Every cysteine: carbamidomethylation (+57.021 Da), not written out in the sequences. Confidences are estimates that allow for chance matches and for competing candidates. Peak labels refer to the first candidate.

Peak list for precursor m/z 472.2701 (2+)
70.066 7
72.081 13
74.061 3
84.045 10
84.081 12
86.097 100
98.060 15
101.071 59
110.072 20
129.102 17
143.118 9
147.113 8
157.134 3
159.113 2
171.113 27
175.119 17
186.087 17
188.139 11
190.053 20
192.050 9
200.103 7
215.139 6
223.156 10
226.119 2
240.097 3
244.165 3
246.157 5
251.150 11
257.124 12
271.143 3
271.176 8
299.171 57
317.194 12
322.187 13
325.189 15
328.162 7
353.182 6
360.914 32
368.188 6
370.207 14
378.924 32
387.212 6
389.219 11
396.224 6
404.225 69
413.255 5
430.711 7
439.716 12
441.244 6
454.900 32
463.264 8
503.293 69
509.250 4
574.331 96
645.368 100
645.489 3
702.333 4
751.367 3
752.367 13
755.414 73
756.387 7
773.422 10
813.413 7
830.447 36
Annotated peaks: 175.12 [y1 +R] | 246.16 [y2 +A] | 317.19 [y3 +A] | 404.23 [y4 +S] | 503.29 [y5 +V] | 574.33 [y6 +A] | 645.37 [y7 +A] | 773.42 [y8 +Q] | 387.21 [y8^2] | 830.45 [y9 +G] | 171.11 [b2 +LG] | 299.17 [b3 +Q] | 370.21 [b4 +A] | 441.24 [b5 +A] | 755.41 [y8-H2O] | 813.41 [y9-NH3] | 353.18 [b4-NH3] | 143.12 [a2] | 271.18 [a3] | 463.26 [precursor-H2O^2] | 186.09 [int. GQ] | 200.10 [int. QA] | 257.12 [int. GQA] | 328.16 [int. GQAA] | 72.08 [V immonium] | 84.05 [Q-NH3 immonium] | 86.10 [L/I immonium] | 101.07 [Q immonium]
Top candidate: LGQAAVSAAR (prob. 99%)
Calculated mass: 942.5247 Da
Mass error: +1.0 ppm
Share of listed intensity explained: 70%
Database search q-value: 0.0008
Stretches of unproven order: none

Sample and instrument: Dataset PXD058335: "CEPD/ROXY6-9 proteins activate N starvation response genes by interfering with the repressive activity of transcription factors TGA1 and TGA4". Taxon: Arabidopsis thaliana. Experimental condition: strain: Col-0; material: root; treatment: biotin 150 µM, 1 h; extract: streptavidin pull-down of biotinylated proteins. The proteins had been digested by trypsin. Acquisition instrument: Q Exactive HF. The peak lists were processed by MaxQuant, which moves fragments of known charge to their 1+ m/z.